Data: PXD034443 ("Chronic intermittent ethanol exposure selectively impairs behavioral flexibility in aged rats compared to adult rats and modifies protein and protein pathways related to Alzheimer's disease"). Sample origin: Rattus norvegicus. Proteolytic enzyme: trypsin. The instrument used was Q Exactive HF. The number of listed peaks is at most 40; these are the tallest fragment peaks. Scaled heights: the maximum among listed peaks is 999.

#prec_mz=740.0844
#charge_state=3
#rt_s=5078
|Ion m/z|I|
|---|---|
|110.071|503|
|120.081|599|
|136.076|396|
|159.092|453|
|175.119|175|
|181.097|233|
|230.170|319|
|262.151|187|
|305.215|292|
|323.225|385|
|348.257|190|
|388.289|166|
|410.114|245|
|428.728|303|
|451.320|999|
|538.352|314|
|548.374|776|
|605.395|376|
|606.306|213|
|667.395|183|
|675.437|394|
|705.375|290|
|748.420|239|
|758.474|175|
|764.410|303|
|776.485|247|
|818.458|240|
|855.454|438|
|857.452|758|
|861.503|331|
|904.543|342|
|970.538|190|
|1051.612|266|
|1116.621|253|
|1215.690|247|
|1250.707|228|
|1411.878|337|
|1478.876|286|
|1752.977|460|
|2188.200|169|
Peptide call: [TMTpro]-TLGVTQFQALGMESK[TMTpro] (high)
Chemical formula: C86[13C]14H166N20[15N]4O29S
Monoisotopic mass: 2217.2324 Da
Backbone bonds with an ion: 9 of 14
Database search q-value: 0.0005
Protein: Polyprenal reductase (Srd5a3, Q5RJM1)
Residues: 114-128
Organism: Rattus norvegicus
Stretches of unproven order: T1-V4, Q8-A9, G11-M12
Identified fragments: 120.081: immonium F | 305.215: whole tag | 451.320: y1 | 538.352: y2 | 548.374: a3 | 667.395: y3 | 675.437: b4 | 758.474: b5-18 | 776.485: b5 | 855.454: y5 | 904.543: b6 | 1051.612: b7 | 1250.707: b9